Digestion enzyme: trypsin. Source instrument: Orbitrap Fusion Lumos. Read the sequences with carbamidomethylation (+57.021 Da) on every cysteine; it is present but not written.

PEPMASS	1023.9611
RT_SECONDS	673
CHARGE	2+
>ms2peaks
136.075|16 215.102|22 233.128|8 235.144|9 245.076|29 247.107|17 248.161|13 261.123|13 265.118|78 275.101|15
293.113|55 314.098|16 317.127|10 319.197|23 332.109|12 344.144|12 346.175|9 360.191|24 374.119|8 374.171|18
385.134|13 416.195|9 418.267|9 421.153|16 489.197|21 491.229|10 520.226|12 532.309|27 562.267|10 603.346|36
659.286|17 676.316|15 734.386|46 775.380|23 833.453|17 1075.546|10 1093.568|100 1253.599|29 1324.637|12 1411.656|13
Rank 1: EYVDESACPYVMANVATK [0.99]
PTMs: only the fixed ones
Elemental formula: C88H135N21O31S2
Calculated monoisotopic mass: 2045.9074 Da
Precursor error: +0.1 ppm
Intensity explained: 88%
Bonds covered: 12 of 17
Measured neutral mass: 2045.908 Da
What each peak is: y(2) 248.161, y(3) 319.197, y(4) 418.267, y(5) 532.309, y(6) 603.346, y(7) 734.386, y(8) 833.453, y(10) 1093.568, y(11) 1253.599, y(12) 1324.637, y(13) 1411.656, b(2) 293.113, b(2)-H2O 275.101, b(3)-H2O 374.171, b(4)-H2O 489.197, a(2) 265.118, VD internal 215.102, PY-CO internal 233.128, DE internal 245.076, PY internal 261.123, DES-H2O internal 314.098, MAN internal 317.127, DES internal 332.109, VDE internal 344.144, PYV internal 360.191, VMAN internal 416.195, CPY internal 421.153, PYVM internal 491.229, CPYV internal 520.226, PYVMA internal 562.267, PYVMAN internal 676.316, immonium Y 136.075